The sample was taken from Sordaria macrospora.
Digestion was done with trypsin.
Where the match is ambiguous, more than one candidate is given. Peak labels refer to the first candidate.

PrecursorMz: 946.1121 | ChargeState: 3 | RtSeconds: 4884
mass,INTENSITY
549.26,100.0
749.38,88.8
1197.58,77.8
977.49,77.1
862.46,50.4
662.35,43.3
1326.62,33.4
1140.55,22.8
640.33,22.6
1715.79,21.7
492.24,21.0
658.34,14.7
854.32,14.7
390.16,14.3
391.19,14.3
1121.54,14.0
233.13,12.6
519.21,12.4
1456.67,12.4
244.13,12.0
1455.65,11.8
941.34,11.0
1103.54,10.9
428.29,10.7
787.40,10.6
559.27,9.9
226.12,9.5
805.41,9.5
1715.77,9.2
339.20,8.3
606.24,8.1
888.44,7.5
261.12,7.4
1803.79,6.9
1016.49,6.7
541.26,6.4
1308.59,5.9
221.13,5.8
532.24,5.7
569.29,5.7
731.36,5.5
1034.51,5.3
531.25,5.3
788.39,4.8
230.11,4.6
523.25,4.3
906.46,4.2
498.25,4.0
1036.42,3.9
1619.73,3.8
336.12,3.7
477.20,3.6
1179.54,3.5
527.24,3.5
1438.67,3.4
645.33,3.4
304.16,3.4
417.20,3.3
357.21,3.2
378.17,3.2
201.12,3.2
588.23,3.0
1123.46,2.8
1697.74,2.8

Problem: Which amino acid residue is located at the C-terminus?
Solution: Arginine, i.e. R.

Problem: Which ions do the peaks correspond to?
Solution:
304.16 → y2 +ER
391.19 → y3 +S
492.24 → y4 +T
549.26 → y5 +G
662.35 → y6 +I
749.38 → y7 +S
862.46 → y8 +L
977.49 → y9 +D
1140.55 → y10 +Y
1197.58 → y11 +G
1326.62 → y12 +E
1455.65 → y13 +E
1715.77 → y15 +PY
244.13 → b3 +AAT
357.21 → b4 +L
559.27 → b6 +SD
658.34 → b7 +V
805.41 → b8 +F
906.46 → b9 +T
1034.51 → b10 +Q
1121.54 → b11 +S
531.25 → y5-18
532.24 → y5-17
731.36 → y7-18
1308.59 → y12-18
1697.74 → y15-18
226.12 → b3-18
339.20 → b4-18
541.26 → b6-18
640.33 → b7-18
787.40 → b8-18
888.44 → b9-18
1016.49 → b10-18
1103.54 → b11-18
201.12 → LS internal
230.11 → TQ internal
233.13 → PY-28 internal
261.12 → PY internal
336.12 → GYD internal
390.16 → PYE internal
417.20 → TLSD internal
477.20 → SPYE internal
519.21 → PYEE internal
1456.67 → y13 13C

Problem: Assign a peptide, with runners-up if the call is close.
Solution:
1. AATLSDVFTQSPYEEGYDLSIGTSER (0.99)

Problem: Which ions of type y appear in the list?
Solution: y2, y3, y4, y5, y6, y7, y8, y9, y10, y11, y12, y13 and y15.